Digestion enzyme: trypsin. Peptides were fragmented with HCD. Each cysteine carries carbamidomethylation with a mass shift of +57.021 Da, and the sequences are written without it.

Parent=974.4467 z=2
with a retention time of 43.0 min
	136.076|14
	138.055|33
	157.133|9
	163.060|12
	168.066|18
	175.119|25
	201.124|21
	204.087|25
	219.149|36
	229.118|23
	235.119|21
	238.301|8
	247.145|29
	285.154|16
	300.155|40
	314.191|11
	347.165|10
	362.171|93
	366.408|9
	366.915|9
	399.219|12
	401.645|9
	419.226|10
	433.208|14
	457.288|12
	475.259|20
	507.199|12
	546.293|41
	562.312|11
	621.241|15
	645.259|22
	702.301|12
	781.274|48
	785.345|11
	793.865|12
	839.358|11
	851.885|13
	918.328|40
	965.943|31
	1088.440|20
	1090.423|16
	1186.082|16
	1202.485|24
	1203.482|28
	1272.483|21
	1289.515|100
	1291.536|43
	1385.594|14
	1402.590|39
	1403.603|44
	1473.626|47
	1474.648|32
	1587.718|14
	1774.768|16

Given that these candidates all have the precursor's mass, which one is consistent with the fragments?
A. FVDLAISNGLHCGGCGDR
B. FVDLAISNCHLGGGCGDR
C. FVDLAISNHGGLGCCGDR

Choose A, FVDLAISNGLHCGGCGDR.

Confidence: near certain
Explained peaks: 1289.515: y12, 362.171: b3, 781.274: y7, 1473.626: y14, 1403.603: y13 iso1, 546.293: b5, 300.155: internal DLA, 918.328: y8, 1402.590: y13, 219.149: a2, 965.943: prec-NH3²⁺, 247.145: b2, 1203.482: y11 iso1, 175.119: y1, 1202.485: y11, 229.118: internal DL, 645.259: y12²⁺, 201.124: internal IS, 1272.483: y12-NH3, 1088.440: y10, 475.259: b4, 285.154: internal NGL, 621.241: y6, 793.865: y15²⁺, 507.199: y4, 785.345: y15-NH3²⁺, 347.165: y3